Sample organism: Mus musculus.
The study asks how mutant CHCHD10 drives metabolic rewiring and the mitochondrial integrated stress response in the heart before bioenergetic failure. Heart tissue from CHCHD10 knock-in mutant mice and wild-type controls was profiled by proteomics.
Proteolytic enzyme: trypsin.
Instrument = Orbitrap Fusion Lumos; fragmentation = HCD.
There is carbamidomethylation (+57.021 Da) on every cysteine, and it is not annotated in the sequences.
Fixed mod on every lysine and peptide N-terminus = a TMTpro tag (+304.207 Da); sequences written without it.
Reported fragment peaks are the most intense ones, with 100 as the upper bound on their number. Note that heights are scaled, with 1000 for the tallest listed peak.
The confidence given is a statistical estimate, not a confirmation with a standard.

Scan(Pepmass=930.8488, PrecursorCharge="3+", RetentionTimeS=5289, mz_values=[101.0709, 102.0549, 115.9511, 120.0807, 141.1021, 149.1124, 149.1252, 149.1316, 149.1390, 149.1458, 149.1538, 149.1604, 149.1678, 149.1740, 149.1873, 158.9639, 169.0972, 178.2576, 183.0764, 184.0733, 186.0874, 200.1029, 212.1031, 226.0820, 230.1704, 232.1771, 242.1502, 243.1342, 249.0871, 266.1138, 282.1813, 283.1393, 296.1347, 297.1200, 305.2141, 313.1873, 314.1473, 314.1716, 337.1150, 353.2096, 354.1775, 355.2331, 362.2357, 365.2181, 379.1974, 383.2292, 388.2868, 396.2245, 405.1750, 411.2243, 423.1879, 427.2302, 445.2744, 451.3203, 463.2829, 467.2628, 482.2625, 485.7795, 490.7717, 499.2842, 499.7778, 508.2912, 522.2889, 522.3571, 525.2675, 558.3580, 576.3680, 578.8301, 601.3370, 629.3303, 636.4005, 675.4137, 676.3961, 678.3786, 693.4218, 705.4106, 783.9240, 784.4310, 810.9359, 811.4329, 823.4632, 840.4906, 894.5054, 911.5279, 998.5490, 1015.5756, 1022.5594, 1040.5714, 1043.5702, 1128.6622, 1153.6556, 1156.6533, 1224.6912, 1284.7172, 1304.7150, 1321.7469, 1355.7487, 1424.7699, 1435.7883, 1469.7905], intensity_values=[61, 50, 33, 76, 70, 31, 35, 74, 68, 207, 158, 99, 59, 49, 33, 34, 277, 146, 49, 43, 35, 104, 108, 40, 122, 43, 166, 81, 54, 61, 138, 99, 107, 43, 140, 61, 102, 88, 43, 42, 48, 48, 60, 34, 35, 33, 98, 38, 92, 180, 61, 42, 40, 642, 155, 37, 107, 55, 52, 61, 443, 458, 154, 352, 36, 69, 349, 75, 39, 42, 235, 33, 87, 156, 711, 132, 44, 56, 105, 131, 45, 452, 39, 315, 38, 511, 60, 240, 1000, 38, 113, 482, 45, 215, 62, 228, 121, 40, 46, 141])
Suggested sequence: GTLED[-18.0106]QIIQANPALEAFGNAK 0.85; or none of these 0.15
Elemental formula: C112[13C]14H202N28[15N]4O38; Monoisotopic mass: 2789.5209 Da; Error: +1.3 ppm; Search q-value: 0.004; Residues the ladder does not order: D5-I7
Annotation:
451.3203  y1
522.3571  y2
636.4005  y3
693.4218  y4
840.4906  y5
911.5279  y6
1040.5714  y7
1153.6556  y8
1224.6912  y9
1321.7469  y10
1435.7883  y11
362.2357  b1
463.2829  b2
576.3680  b3
705.4106  b4
1043.5702  b7
1156.6533  b8
1284.7172  b9
1355.7487  b10
1469.7905  b11
675.4137  y4-H2O
676.3961  y4-NH3
823.4632  y5-NH3
894.5054  y6-NH3
1022.5594  y7-H2O
1304.7150  y10-NH3
445.2744  b2-H2O
558.3580  b3-H2O
1015.5756  a7
1128.6622  a8
141.1021  int. PA-CO
169.0972  int. PA
186.0874  int. AN
200.1029  int. QA
212.1031  int. NP
226.0820  int. D[-18.0106]Q
242.1502  int. QI
243.1342  int. LE
282.1813  int. PAL
283.1393  int. ANP
313.1873  int. IQA
314.1473  int. QAN
314.1716  int. ALE
354.1775  int. ANPA
355.2331  int. QII
396.2245  int. NPAL
405.1750  int. EAFG
411.2243  int. PALE
427.2302  int. IQAN
482.2625  int. PALEA
629.3303  int. PALEAF
101.0709  imm(Q)
102.0549  imm(E)
120.0807  imm(F)
305.2141  tag ion